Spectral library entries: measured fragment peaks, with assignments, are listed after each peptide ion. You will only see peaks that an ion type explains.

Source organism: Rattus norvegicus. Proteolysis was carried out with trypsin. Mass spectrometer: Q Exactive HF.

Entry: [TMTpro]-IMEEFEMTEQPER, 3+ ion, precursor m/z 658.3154
1166.514;0.07 <y9>,
1083.536;0.29 <b6>,
1019.446;0.24 <y8>,
1001.435;0.10 <y8-H2O>,
954.492;0.22 <b5>,
926.496;0.06 <a5>,
890.403;0.48 <y7>,
872.393;0.05 <y7-H2O>,
807.424;1.00 <b4>,
779.429;0.12 <a4>,
759.363;0.51 <y6>,
678.382;0.42 <b3>,
650.387;0.05 <a3>,
549.339;0.26 <b2>,
529.273;0.21 <y4>,
512.245;0.06 <y4-NH3>,
511.262;0.04 <y4-H2O>,
418.298;0.29 <b1>,
401.214;0.31 <y3>,
390.304;0.06 <a1>,
384.188;0.15 <y3-NH3>,
305.214;0.06 <intact tag>,
277.118;0.09 <int. EF>,
249.123;0.06 <int. EF-CO>,
175.119;0.17 <y1>,
120.081;0.89 <Imm-F>
Match confidence: 99%

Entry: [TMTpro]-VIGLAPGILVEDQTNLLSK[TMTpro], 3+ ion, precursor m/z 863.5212
1938.122;0.04 <b16>,
1481.892;0.03 <b12>,
1366.864;0.04 <b11>,
1351.741;0.04 <y9>,
1237.821;0.10 <b10>,
1222.698;0.03 <y8>,
1138.752;0.18 <b9>,
1025.668;0.29 <b8>,
997.673;0.06 <a8>,
979.613;0.08 <y6>,
912.584;0.29 <b7>,
878.563;0.11 <y5>,
764.520;0.10 <y4>,
758.510;1.00 <b5>,
730.514;0.03 <a5>,
687.473;0.32 <b4>,
659.478;0.04 <a4>,
651.436;0.33 <y3>,
609.360;0.03 <int. PGILVE>,
574.388;0.08 <b3>,
538.352;0.45 <y2>,
517.367;0.07 <b2>,
480.318;0.03 <int. PGILV>,
451.320;0.25 <y1>,
404.283;0.10 <b1>,
381.250;0.07 <int. PGIL>,
305.214;0.06 <intact tag>,
268.166;0.09 <int. PGI>,
155.081;0.07 <int. PG>
Match confidence: 99%

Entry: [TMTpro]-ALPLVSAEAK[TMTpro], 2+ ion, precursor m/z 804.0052
1231.759;0.17 <y9>,
1156.692;0.09 <b9>,
1118.675;0.91 <y8>,
1085.654;0.16 <b8>,
909.541;0.12 <y6 13C>,
908.537;0.11 <y6>,
885.573;0.11 <b6>,
809.469;0.53 <y5>,
798.541;0.30 <b5>,
722.437;0.19 <y4>,
699.473;0.33 <b4>,
671.479;0.08 <a4>,
651.400;0.18 <y3>,
522.357;0.28 <y2>,
489.336;1.00 <b2>,
461.341;0.17 <a2>,
451.320;0.41 <y1>,
376.252;0.91 <b1>,
348.257;0.18 <a1>,
305.215;0.24 <intact tag>,
211.144;0.07 <int. LP>
Match confidence: 99%

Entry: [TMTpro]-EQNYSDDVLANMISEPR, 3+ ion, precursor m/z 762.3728
1446.689;0.08 <y13>,
1368.660;0.05 <b9>,
1359.658;0.07 <y12>,
1255.577;0.29 <b8>,
1244.631;0.07 <y11>,
1156.508;1.00 <b7>,
1139.484;0.17 <b7-NH3>,
1129.604;0.08 <y10>,
1041.481;0.11 <b6>,
1030.535;0.59 <y9>,
1013.509;0.08 <y9-NH3>,
926.454;0.18 <b5>,
917.451;0.71 <y8>,
909.427;0.08 <b5-NH3>,
900.425;0.09 <y8-NH3>,
846.414;0.49 <y7>,
839.422;0.54 <b4>,
829.387;0.05 <y7-NH3>,
811.427;0.13 <a4>,
732.371;0.18 <y6>,
676.359;0.88 <b3>,
648.364;0.05 <a3>,
601.331;0.28 <y5>,
488.247;0.24 <y4>,
481.156;0.07 <int. YSDD>,
434.257;0.21 <b1>,
401.215;0.06 <y3>,
318.093;0.17 <int. SDD>,
305.215;0.05 <intact tag>,
272.172;0.60 <y2>,
255.145;0.15 <y2-NH3>,
203.066;0.05 <int. SD>,
175.119;0.09 <y1>,
136.076;0.60 <Imm-Y>
Match confidence: 99%

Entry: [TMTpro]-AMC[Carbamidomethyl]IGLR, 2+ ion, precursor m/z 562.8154
1124.623;1.00 <parent>,
837.428;0.17 <b5>,
780.408;0.07 <b4>,
749.377;0.05 <y6>,
667.323;0.20 <b3>,
639.328;0.04 <a3>,
376.252;0.07 <b1>,
348.257;0.19 <a1>,
328.198;0.05 <y3-NH3>,
305.214;0.13 <intact tag>,
271.173;0.06 <y2-NH3>,
175.119;0.29 <y1>,
158.092;0.08 <y1-NH3>
Match confidence: 99%